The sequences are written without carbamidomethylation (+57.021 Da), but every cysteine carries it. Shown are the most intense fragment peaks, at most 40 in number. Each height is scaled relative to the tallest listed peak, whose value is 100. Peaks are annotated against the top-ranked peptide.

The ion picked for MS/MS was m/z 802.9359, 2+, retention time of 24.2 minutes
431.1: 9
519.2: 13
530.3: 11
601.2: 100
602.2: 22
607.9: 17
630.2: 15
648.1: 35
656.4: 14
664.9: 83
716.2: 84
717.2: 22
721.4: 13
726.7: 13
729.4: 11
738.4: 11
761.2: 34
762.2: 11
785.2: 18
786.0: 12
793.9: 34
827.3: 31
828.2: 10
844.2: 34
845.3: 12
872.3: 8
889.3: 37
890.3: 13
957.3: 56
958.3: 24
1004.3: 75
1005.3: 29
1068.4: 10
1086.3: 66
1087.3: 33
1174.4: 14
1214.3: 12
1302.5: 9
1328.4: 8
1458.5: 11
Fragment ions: 431.1 = y4, 530.3 = y5 +V, 601.2 = y6 +A, 716.2 = y7 +N[Deamidated], 844.2 = y8 +Q, 957.3 = y9 +I, 1086.3 = y10 +E, 607.9 = y11++ +K, 664.9 = y12++ +N, 721.4 = y13++ +I, 519.2 = b4, 648.1 = b5 +E, 761.2 = b6 +I, 889.3 = b7 +Q, 1004.3 = b8 +N[Deamidated], 1174.4 = b10 +AV, 1302.5 = b11 +Q, 1458.5 = b13 +GV, 1068.4 = y10-H2O, 630.2 = b5-H2O, 872.3 = b7-NH3, 793.9 = precursor-H2O++, 602.2 = y6 isotope, 717.2 = y7 isotope, 762.2 = b6 isotope, 845.3 = y8 isotope, 890.3 = b7 isotope, 958.3 = y9 isotope, 1005.3 = b8 isotope, 1087.3 = y10 isotope
Likeliest peptide: YINKEIQN[Deamidated]AVQGVK [0.98]
Molecular formula: C71H117N19O23
Theoretical neutral mass: 1603.8570 Da
Mass error: +0.2 ppm
Explained intensity: 87%
Bonds covered: 12 of 13
Source protein: Clusterin (Clu, Q06890)
Observed mass: 1603.857 Da

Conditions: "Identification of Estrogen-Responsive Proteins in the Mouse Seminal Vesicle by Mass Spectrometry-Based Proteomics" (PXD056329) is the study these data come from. organism=Mus musculus. Sample details: strain: CD-1; material: seminal vesicle; health: orchidectomized; treatment: vehicle (corn oil); time: 5 days daily injection, 24 h after last dose. Protease: trypsin. Analysis was carried out on LTQ Orbitrap Velos. Low-resolution MS/MS; allow 0.5 m/z on fragment masses.